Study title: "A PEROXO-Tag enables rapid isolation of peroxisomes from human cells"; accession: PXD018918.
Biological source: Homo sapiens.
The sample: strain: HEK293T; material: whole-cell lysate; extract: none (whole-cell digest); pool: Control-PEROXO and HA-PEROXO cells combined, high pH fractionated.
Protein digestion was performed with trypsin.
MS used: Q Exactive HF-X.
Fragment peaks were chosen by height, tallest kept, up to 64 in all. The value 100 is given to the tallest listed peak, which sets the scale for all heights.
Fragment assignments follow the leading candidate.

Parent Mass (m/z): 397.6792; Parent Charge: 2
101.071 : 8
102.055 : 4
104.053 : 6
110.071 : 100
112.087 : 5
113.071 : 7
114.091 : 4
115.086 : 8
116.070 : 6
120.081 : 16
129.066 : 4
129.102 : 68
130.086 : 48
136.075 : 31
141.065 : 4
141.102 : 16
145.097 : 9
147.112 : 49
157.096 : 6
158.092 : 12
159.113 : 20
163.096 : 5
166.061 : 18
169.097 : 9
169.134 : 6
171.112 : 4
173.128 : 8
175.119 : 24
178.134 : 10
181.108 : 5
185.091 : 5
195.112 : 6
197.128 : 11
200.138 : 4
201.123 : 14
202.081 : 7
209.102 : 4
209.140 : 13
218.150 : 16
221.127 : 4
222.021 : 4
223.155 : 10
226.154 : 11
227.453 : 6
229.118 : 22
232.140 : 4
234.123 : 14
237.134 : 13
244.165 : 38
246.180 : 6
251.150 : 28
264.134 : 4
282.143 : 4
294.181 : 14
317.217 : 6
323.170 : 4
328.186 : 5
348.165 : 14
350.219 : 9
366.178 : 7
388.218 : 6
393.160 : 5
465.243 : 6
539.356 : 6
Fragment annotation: 147.112 -> y1 | 244.165 -> y2 | 393.160 -> y3 | 201.123 -> b2 | 129.102 -> y1-H2O | 130.086 -> y1-NH3 | 226.154 -> y2-H2O | 173.128 -> a2
Top hit: ISSNC(+45.99)PK - 0.95
Calculated monoisotopic mass: 793.3462 Da | Cleavages seen: 4 of 6 | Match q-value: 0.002 | Protein: Serine/threonine-protein kinase A-Raf (ARAF, P10398) | Stretches of unproven order: I1-S2, S3-N4